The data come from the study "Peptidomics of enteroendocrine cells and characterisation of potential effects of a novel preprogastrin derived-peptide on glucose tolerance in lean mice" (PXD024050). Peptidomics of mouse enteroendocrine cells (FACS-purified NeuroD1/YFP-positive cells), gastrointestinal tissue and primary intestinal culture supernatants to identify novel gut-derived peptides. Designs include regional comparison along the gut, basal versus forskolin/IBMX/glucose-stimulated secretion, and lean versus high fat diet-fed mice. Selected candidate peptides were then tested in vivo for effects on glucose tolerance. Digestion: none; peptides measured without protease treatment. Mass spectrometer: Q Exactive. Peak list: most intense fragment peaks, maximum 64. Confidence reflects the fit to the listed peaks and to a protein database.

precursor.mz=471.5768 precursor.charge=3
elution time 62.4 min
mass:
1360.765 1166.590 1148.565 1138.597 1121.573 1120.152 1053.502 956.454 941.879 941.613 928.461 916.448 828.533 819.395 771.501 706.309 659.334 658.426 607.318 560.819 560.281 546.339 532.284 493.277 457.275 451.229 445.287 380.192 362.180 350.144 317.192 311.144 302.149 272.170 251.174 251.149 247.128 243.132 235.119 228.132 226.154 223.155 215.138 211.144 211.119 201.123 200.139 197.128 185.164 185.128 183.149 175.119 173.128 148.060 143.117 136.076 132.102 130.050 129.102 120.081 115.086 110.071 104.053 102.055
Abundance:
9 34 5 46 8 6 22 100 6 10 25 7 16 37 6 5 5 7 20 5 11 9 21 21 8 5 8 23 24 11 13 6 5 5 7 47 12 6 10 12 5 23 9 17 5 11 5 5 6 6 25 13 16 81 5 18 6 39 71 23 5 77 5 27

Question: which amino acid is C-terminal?
Glutamate, i.e. E.

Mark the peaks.
148.060 y(1), 247.128 y(2), 251.149 b(2), 380.192 b(3), 493.277 b(4), 607.318 b(5), 819.395 b(7), 956.454 b(8), 1053.502 b(9), 1166.590 b(10), 130.050 y(1)-H2O, 362.180 b(3)-H2O, 223.155 a(2), 928.461 a(8), 1138.597 a(10), 183.149 int. PI-CO, 200.139 int. IN-CO, 211.144 int. PI, 215.138 int. LE-CO, 228.132 int. IN, 235.119 int. HP, 243.132 int. LE, 350.144 int. PDH, 560.281 int. PDHPI, 102.055 imm E, 110.071 imm H

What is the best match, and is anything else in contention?
HLEINPDHPIVE
Confidence in the match: high, 99%